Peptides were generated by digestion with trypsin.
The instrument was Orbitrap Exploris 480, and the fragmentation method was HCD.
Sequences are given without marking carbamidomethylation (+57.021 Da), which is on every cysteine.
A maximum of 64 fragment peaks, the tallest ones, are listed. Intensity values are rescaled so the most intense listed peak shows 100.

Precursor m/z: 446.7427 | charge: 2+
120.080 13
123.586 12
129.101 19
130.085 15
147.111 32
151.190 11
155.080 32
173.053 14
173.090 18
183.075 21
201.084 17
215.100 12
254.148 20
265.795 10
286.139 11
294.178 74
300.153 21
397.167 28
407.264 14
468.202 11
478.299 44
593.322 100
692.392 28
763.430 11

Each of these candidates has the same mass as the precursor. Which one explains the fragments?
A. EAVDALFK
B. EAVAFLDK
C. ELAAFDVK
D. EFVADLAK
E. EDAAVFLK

A: EAVDALFK. Count of matched b and y ions: 9 for A, 6 for B, 2 for C, 2 for D and 3 for E.

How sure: 0.99
Matched peaks:
y5: 593.322
y2: 294.178
y4: 478.299
y1: 147.111
y6: 692.392
b4-18: 397.167
b2-18: 183.075
b3: 300.153
y1-18: 129.101
a2: 173.090
b2: 201.084
y1-17: 130.085
y3: 407.264
F immonium: 120.080
int(VD): 215.100
y7: 763.430
int(AVD): 286.139
b5-18: 468.202